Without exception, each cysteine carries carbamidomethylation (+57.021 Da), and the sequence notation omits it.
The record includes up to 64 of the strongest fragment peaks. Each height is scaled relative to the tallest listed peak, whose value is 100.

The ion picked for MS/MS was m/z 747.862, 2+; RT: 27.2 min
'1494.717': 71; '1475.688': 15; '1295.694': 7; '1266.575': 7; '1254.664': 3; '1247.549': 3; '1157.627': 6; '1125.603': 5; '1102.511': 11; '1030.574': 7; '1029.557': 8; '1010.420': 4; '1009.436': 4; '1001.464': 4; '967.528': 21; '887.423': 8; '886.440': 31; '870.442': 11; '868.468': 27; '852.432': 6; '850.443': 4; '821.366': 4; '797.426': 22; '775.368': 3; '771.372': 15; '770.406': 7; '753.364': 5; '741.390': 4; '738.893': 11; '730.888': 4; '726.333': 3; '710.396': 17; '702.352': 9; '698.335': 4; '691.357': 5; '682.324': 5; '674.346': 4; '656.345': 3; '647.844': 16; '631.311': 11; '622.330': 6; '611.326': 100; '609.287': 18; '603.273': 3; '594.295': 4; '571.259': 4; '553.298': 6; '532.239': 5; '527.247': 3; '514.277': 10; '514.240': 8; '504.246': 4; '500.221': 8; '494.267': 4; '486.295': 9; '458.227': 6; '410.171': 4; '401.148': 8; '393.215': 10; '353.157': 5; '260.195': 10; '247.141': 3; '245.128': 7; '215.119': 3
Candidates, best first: {"TKYTDPDGMPELK": "99%"}
Theoretical neutral mass: 1493.7072 Da | Bond coverage: 6 of 12 | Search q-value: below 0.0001 | Observed mass: 1493.709 Da | Order not fixed by the main ion series: T1-Y3, P6-D7, G8-M9, P10-E11, L12-K13
Assigned peaks:
'1494.717': 71 [prec]; '1475.688': 15 [n/a]; '1295.694': 7 [n/a]; '1266.575': 7 [n/a]; '1254.664': 3 [n/a]; '1247.549': 3 [y_11-H2O]; '1157.627': 6 [n/a]; '1125.603': 5 [n/a]; '1102.511': 11 [y_10]; '1030.574': 7 [n/a]; '1029.557': 8 [n/a]; '1010.420': 4 [n/a]; '1009.436': 4 [b_9]; '1001.464': 4 [y_9]; '967.528': 21 [n/a]; '887.423': 8 [n/a]; '886.440': 31 [y_8]; '870.442': 11 [n/a]; '868.468': 27 [n/a]; '852.432': 6 [n/a]; '850.443': 4 [n/a]; '821.366': 4 [b_7]; '797.426': 22 [n/a]; '775.368': 3 [n/a]; '771.372': 15 [y_7-H2O]; '770.406': 7 [n/a]; '753.364': 5 [n/a]; '741.390': 4 [n/a]; '738.893': 11 [n/a]; '730.888': 4 [n/a]; '726.333': 3 [n/a]; '710.396': 17 [n/a]; '702.352': 9 [n/a]; '698.335': 4 [n/a]; '691.357': 5 [n/a]; '682.324': 5 [n/a]; '674.346': 4 [y_6]; '656.345': 3 [y_6-H2O]; '647.844': 16 [n/a]; '631.311': 11 [n/a]; '622.330': 6 [n/a]; '611.326': 100 [n/a]; '609.287': 18 [b_5]; '603.273': 3 [n/a]; '594.295': 4 [n/a]; '571.259': 4 [n/a]; '553.298': 6 [n/a]; '532.239': 5 [n/a]; '527.247': 3 [n/a]; '514.277': 10 [n/a]; '514.240': 8 [n/a]; '504.246': 4 [n/a]; '500.221': 8 [n/a]; '494.267': 4 [b_4]; '486.295': 9 [y_4]; '458.227': 6 [n/a]; '410.171': 4 [n/a]; '401.148': 8 [n/a]; '393.215': 10 [b_3]; '353.157': 5 [n/a]; '260.195': 10 [y_2]; '247.141': 3 [n/a]; '245.128': 7 [n/a]; '215.119': 3 [n/a]

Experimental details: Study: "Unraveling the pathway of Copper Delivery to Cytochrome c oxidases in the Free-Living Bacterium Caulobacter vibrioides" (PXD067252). Sample species: Caulobacter vibrioides NA1000. Conditions of this sample: strain: NA1000; material: whole cells. Digest: trypsin. Run on timsTOF Pro.